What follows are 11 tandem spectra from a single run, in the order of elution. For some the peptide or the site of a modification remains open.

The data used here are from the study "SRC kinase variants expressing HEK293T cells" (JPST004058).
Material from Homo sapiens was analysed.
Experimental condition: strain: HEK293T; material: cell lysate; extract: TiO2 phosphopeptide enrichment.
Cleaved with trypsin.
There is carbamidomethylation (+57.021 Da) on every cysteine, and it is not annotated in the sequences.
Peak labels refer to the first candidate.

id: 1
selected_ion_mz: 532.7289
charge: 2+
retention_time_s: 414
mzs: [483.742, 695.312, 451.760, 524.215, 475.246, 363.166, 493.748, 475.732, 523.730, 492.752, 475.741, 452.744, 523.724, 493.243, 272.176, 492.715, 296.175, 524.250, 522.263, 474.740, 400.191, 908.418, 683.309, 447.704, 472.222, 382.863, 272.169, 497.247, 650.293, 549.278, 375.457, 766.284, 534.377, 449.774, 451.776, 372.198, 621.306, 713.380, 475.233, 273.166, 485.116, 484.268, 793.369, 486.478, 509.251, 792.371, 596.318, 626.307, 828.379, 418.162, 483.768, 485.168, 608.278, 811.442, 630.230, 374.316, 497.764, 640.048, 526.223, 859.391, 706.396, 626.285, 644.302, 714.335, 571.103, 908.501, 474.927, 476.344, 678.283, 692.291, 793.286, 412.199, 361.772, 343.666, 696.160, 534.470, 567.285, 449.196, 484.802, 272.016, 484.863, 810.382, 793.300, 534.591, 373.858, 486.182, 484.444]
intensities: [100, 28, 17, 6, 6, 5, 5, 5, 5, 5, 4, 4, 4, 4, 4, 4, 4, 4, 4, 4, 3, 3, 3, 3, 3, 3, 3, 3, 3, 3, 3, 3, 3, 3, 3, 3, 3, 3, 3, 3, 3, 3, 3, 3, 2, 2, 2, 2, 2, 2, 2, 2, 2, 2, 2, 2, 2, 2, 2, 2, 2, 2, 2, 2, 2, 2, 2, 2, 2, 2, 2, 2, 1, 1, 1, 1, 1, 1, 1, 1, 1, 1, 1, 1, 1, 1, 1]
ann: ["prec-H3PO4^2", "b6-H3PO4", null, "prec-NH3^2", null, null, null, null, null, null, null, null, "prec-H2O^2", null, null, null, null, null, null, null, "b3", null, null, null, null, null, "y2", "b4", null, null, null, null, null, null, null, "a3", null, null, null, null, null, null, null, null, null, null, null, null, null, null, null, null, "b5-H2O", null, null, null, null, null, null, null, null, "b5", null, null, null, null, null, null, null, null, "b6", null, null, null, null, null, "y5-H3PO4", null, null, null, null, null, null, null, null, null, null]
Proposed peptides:
  RNEPES(ph)PR 0.99
PTMs: phosphorylation on S6
Source protein: Pre-mRNA-splicing factor ATP-dependent RNA helicase PRP16 (DHX38, Q92620)
Residues: 194-201
Taxon: Homo sapiens

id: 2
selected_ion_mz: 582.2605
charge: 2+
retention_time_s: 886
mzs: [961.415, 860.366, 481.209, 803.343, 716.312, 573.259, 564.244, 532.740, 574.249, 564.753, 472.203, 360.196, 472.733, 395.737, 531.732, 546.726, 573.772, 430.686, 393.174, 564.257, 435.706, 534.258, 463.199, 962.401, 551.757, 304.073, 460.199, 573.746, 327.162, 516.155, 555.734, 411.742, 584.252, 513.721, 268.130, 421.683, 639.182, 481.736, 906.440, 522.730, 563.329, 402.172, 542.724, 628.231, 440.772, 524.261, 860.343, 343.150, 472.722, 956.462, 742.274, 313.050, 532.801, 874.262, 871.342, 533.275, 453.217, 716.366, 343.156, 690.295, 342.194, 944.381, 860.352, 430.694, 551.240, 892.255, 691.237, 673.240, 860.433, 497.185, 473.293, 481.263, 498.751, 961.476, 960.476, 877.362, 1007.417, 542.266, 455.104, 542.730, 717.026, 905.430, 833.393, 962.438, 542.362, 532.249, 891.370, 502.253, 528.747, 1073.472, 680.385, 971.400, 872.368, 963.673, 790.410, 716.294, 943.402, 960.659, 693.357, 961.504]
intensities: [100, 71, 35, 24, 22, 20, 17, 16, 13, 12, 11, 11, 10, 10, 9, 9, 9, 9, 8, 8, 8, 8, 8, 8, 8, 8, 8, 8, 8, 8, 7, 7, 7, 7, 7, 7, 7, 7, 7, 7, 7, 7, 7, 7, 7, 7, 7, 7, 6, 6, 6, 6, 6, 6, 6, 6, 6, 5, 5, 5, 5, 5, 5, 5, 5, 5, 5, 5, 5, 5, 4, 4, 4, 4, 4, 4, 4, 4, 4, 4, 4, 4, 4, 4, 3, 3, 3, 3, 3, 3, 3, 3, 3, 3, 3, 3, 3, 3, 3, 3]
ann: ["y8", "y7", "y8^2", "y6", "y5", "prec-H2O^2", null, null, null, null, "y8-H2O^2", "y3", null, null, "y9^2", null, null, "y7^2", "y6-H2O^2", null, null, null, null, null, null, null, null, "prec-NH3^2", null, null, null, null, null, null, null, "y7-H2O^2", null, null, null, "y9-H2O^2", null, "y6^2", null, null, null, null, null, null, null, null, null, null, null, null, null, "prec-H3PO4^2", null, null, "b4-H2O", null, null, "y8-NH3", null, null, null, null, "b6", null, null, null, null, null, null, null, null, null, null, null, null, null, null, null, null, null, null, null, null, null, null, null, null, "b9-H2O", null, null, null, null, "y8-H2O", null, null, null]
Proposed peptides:
  TTTGSY(ph)IANR 0.99
PTMs: phosphorylation on Y6
Source protein: Proteasome subunit beta type-6 (PSMB6, P28072)
Residues: 54-63
Taxon: Homo sapiens

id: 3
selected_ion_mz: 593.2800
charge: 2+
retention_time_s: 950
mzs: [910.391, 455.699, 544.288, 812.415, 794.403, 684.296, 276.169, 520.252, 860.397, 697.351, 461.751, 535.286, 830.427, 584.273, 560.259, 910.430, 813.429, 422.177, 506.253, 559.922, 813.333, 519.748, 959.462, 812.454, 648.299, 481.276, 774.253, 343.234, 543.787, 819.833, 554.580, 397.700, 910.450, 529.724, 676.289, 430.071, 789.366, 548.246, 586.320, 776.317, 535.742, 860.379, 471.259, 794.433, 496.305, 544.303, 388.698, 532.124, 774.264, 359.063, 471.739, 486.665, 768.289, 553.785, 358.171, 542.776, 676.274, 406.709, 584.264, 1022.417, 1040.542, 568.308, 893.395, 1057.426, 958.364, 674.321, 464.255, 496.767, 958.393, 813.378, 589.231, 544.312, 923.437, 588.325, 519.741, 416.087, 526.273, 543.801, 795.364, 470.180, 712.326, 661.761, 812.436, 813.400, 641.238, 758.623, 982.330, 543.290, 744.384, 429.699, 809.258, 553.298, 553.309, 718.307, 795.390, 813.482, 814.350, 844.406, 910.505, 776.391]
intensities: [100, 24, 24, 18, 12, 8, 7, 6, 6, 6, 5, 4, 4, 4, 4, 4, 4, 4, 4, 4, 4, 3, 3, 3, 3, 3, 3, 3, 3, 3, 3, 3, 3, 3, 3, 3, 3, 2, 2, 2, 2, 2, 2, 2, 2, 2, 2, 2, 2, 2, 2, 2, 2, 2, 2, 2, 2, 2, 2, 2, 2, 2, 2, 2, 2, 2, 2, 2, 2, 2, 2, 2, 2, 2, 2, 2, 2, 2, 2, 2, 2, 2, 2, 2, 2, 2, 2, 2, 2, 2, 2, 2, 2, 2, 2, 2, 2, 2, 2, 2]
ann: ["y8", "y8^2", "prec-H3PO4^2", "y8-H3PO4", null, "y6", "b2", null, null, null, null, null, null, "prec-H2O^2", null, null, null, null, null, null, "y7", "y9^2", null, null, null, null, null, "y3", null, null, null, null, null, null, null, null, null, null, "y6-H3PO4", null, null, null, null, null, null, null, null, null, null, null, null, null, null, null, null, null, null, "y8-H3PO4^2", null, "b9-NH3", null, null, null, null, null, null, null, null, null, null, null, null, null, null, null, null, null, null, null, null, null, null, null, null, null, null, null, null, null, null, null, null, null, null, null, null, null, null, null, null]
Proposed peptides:
  FKPESSS(ph)PVK 0.70
  FKPESS(ph)SPVK 0.15
  FKPES(ph)SSPVK 0.10
The fragments leave the site open.
Source protein: Membrane-associated guanylate kinase, WW and PDZ domain-containing protein 3 (MAGI3, Q5TCQ9)
Residues: 1444-1453
Taxon: Homo sapiens

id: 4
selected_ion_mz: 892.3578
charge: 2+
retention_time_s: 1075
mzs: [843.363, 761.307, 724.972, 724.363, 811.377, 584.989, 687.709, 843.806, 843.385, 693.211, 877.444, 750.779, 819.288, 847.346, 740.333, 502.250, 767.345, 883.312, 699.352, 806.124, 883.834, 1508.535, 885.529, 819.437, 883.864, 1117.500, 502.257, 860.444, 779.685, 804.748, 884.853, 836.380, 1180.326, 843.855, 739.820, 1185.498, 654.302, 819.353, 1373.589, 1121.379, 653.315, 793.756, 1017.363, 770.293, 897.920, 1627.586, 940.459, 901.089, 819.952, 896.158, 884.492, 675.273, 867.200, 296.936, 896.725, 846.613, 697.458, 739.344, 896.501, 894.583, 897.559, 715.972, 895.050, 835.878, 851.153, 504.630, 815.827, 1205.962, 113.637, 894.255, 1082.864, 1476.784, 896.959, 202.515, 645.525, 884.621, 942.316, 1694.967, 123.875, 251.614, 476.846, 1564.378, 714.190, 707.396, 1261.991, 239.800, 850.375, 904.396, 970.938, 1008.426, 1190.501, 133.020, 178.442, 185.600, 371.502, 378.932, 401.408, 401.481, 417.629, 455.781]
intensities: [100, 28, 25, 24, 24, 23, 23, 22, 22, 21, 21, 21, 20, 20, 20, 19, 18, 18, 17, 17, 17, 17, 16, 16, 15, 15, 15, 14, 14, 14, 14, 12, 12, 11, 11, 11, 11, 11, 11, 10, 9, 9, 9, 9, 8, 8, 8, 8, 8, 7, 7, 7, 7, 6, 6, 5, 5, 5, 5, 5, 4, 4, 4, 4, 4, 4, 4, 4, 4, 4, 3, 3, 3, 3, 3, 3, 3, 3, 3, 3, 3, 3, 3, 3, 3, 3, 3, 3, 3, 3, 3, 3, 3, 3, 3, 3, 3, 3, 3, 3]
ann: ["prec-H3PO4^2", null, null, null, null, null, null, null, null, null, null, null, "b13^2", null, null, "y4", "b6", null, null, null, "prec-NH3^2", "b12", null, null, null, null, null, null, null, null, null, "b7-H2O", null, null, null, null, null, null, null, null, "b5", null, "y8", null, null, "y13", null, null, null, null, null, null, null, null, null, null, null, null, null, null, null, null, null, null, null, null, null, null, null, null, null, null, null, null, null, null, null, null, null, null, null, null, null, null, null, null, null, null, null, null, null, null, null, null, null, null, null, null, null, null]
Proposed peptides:
  RFGEYNSNM(ox)S(ph)PEEK 0.55
  RFGEYNS(ph)NM(ox)SPEEK 0.35
The fragments leave the site open.
Source protein: Nucleolar protein 14 (NOP14, P78316)
Residues: 87-100
Taxon: Homo sapiens

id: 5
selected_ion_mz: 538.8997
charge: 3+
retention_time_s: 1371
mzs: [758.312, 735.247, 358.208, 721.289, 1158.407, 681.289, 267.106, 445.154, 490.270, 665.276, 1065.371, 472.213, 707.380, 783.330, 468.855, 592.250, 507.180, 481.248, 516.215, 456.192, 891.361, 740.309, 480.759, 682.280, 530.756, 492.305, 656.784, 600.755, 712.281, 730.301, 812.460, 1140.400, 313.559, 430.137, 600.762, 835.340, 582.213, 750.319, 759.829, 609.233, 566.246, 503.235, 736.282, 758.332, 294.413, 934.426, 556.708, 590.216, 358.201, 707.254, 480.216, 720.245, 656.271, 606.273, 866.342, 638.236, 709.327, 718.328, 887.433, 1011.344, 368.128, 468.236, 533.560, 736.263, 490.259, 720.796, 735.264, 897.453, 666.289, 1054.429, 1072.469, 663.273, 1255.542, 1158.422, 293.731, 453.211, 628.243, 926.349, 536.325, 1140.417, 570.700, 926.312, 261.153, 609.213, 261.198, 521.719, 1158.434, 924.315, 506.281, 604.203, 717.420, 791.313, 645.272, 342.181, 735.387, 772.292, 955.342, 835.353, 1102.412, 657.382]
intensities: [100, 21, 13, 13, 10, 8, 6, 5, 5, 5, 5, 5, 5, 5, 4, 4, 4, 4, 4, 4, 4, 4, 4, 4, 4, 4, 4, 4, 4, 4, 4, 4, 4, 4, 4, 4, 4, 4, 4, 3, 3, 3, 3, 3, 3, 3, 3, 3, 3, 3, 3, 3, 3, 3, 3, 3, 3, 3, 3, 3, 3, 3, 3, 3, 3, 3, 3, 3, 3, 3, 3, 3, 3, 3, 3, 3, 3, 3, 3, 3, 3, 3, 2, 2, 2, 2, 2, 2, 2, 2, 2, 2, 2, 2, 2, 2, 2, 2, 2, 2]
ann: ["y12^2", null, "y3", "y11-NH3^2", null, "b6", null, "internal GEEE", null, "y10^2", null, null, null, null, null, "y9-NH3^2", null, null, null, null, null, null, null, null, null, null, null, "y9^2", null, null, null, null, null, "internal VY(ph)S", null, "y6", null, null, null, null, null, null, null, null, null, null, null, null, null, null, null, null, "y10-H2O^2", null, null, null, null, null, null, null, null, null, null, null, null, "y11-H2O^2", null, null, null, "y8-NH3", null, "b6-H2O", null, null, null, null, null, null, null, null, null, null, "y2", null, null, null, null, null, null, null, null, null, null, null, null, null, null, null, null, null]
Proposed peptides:
  VGEEEHVY(ph)SFPNK 0.70
  VGEEEHVYS(ph)FPNK 0.25
The fragments leave the site open.
Source protein: Paxillin (PXN, P49023)
Residues: 111-123
Taxon: Homo sapiens

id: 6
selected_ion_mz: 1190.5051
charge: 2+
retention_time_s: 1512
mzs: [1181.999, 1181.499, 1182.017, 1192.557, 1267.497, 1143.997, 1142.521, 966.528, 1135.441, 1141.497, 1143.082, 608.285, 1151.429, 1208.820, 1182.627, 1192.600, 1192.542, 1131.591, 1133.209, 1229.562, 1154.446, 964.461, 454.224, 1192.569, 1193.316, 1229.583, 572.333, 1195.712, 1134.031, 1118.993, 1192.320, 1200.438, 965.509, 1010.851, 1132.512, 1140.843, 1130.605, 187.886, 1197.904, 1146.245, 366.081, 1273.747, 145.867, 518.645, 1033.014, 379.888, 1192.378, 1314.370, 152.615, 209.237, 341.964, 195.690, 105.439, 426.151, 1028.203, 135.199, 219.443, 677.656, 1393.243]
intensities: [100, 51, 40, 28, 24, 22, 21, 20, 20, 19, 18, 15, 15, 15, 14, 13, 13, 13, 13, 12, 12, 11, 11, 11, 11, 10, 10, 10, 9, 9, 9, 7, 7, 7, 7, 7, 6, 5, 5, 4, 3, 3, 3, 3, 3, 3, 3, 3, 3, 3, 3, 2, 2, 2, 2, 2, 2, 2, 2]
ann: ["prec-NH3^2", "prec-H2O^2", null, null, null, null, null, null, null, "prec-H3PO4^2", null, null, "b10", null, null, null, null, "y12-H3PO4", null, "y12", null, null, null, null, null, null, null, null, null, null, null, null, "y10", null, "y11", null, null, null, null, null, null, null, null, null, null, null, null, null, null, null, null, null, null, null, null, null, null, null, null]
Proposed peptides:
  EHY(ph)PVSSPSSPS(ph)PPAQPGGVSR 0.30
  EHYPVSSPSS(ph)PS(ph)PPAQPGGVSR 0.10
  EHYPVSS(ph)PSSPS(ph)PPAQPGGVSR 0.10
  EHYPVS(ph)SPSSPS(ph)PPAQPGGVSR 0.05
The fragments leave the site open.

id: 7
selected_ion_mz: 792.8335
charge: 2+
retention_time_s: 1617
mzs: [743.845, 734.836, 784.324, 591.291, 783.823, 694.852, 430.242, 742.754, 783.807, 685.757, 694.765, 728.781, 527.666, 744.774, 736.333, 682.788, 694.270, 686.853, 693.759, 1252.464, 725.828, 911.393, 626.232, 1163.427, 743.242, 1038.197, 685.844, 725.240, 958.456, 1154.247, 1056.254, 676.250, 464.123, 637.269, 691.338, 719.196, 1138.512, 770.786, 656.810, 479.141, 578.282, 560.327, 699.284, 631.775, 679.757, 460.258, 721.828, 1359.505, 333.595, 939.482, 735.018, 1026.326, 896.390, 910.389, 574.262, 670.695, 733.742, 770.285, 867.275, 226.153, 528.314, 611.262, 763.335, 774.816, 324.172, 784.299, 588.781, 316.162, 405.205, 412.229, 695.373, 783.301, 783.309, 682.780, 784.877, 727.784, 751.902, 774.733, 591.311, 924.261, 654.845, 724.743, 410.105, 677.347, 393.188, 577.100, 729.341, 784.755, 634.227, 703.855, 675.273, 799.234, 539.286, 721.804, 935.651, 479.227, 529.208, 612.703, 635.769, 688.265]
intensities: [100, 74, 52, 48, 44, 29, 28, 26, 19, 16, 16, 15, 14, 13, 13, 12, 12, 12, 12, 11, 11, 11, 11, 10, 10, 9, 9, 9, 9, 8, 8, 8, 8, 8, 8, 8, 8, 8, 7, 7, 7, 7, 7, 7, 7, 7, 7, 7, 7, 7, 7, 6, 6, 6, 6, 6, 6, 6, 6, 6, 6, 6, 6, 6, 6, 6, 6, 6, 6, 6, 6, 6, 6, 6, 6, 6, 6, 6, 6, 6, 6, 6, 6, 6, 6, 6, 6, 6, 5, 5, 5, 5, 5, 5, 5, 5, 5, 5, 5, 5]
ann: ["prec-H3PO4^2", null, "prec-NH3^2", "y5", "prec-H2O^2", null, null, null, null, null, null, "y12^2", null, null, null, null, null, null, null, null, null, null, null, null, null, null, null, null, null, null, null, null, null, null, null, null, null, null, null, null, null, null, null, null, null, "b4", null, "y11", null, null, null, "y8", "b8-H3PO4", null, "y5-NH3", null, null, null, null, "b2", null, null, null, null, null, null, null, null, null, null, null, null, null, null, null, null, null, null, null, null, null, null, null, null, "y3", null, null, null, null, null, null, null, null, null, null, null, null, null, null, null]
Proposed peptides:
  KPFSVS(ph)ST(ph)PTMSR 0.40
  KPFSVS(ph)S(ph)TPTMSR 0.25
  KPFSVSS(ph)T(ph)PTMSR 0.15
  KPFS(ph)VSST(ph)PTMSR 0.05
The fragments leave the site open.
Source protein: TATA element modulatory factor (TMF1, P82094)
Residues: 922-934
Taxon: Homo sapiens

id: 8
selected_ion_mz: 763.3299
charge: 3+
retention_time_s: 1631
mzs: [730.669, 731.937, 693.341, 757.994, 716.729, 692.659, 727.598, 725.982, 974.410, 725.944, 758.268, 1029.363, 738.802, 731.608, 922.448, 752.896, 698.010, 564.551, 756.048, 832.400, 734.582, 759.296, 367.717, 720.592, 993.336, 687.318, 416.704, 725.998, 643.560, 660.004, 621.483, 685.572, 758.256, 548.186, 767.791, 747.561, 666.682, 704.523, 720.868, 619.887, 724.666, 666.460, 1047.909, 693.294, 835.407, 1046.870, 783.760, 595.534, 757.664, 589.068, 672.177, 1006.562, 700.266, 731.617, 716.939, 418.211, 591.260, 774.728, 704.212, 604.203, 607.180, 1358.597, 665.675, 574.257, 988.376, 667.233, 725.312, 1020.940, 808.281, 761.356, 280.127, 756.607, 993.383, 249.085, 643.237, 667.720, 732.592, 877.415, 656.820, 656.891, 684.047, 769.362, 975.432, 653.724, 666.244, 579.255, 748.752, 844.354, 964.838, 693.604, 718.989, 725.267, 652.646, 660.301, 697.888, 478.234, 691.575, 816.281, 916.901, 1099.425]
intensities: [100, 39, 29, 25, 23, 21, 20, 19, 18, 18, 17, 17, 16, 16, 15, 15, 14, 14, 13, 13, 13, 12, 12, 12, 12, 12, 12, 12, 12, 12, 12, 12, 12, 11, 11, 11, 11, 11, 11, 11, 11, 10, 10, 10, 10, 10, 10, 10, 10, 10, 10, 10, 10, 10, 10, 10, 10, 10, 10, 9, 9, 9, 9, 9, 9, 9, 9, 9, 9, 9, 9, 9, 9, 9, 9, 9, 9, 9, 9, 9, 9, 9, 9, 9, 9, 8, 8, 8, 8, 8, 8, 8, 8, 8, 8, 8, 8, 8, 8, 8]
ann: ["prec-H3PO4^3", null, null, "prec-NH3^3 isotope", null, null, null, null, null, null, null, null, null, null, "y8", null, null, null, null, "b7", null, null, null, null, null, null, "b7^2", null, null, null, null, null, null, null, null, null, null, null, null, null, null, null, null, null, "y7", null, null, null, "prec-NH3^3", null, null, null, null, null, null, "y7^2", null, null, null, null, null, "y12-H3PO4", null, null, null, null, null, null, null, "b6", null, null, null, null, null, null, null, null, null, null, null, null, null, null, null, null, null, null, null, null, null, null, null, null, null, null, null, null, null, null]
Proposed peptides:
  ITCEEKATES(ph)HSTSSTFHR 0.50
  ITCEEKAT(ph)ESHSTSSTFHR 0.05
The fragments leave the site open.

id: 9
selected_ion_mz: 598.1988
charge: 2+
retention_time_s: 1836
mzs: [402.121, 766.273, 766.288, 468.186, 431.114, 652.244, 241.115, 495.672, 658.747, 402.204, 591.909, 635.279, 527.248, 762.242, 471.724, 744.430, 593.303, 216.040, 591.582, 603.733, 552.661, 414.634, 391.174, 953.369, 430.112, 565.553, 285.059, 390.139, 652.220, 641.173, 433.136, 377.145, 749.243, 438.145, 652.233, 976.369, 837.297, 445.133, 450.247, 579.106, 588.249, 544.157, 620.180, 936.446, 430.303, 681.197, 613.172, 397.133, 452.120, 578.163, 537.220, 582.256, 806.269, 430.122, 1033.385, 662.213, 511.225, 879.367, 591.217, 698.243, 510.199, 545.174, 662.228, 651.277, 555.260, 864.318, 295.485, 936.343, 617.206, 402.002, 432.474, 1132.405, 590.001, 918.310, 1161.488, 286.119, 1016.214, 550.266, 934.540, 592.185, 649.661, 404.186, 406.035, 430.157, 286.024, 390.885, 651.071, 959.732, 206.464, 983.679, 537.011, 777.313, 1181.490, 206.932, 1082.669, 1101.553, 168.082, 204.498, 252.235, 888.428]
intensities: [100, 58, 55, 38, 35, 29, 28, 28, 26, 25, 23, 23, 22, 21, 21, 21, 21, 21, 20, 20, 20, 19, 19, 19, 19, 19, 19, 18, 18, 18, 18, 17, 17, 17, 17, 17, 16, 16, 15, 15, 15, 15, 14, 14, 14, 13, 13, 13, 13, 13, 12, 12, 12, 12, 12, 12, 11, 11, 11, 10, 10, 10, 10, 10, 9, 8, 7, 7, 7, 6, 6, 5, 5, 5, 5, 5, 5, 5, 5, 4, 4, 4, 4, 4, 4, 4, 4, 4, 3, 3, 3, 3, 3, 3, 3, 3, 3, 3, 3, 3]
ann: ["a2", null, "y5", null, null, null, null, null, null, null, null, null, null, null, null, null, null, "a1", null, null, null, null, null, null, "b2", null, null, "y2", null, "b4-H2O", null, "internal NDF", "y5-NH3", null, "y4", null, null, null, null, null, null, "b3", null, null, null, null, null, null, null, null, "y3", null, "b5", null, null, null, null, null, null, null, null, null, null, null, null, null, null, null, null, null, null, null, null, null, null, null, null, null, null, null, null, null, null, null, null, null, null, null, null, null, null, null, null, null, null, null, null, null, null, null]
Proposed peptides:
  Y(ph)WNDFY(ph)K 0.98
PTMs: phosphorylation on Y1 and phosphorylation on Y6

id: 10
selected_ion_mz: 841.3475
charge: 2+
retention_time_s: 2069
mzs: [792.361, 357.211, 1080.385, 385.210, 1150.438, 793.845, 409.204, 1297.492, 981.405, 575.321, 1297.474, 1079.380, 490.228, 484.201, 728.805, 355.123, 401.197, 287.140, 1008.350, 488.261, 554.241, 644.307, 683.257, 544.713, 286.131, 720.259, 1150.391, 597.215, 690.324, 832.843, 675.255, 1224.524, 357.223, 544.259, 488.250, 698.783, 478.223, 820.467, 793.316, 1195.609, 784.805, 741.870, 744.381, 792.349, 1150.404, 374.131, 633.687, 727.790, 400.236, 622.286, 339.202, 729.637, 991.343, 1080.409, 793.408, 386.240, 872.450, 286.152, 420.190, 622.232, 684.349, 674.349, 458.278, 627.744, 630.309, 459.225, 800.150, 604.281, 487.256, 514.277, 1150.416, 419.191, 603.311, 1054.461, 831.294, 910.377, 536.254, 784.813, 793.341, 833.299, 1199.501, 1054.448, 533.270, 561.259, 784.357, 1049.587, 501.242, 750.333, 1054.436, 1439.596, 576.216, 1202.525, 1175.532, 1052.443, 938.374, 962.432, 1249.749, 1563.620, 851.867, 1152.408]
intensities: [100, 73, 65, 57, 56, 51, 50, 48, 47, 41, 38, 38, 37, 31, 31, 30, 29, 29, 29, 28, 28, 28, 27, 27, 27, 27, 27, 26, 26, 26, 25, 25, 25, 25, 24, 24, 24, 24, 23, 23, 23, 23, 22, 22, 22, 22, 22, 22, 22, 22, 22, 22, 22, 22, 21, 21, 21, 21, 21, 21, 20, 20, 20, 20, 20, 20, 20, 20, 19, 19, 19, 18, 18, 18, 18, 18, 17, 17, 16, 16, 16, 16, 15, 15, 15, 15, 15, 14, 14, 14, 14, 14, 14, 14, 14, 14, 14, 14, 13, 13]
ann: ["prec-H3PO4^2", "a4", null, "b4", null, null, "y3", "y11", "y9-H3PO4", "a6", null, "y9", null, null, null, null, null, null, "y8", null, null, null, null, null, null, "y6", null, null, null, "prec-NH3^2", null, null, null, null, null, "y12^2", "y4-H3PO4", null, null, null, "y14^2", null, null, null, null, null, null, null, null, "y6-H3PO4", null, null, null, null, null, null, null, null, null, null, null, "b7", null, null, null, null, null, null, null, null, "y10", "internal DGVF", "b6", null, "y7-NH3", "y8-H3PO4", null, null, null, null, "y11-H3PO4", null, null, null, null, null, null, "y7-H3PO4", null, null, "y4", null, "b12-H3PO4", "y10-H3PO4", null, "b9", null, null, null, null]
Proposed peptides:
  IDGVFAACQSGS(ph)FDK 0.75
  IDGVFAACQS(ph)GSFDK 0.25
The fragments leave the site open.
Source protein: Replication factor C subunit 4 (RFC4, P35249)
Residues: 274-288
Taxon: Homo sapiens

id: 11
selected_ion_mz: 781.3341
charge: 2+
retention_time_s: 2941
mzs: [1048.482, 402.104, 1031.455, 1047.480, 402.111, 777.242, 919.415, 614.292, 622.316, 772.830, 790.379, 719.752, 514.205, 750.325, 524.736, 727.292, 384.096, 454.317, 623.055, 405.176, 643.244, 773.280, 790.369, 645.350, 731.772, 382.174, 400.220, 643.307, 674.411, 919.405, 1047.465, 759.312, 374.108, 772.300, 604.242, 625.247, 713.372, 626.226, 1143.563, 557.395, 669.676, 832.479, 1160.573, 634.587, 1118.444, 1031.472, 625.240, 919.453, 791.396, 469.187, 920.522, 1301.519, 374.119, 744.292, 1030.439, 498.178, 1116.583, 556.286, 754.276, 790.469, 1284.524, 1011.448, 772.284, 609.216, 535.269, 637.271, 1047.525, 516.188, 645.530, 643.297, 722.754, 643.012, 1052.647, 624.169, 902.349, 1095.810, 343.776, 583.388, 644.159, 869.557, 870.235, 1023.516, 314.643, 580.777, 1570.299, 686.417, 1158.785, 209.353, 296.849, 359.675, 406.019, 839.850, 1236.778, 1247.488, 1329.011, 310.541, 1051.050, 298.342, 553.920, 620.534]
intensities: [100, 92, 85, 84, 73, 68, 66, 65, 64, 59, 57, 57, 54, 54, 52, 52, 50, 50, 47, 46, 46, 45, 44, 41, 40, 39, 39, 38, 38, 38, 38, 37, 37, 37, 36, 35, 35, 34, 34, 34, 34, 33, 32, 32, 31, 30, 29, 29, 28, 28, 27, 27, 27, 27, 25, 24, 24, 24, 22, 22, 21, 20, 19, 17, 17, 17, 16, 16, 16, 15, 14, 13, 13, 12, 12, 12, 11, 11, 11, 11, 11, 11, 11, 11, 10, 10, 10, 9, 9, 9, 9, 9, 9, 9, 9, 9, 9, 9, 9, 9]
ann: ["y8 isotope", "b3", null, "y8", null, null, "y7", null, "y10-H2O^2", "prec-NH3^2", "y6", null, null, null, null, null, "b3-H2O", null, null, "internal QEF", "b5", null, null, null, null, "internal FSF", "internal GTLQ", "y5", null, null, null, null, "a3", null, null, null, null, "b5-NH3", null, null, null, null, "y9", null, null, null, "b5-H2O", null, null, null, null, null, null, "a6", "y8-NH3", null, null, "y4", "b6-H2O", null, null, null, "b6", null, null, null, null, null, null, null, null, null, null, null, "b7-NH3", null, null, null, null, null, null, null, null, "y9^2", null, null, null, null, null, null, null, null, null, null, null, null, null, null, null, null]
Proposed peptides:
  Y(ph)GTLQEFSFFDK 0.99
PTMs: phosphorylation on Y1
Source protein: Paired amphipathic helix protein Sin3b (SIN3B, O75182)
Residues: 302-313
Taxon: Homo sapiens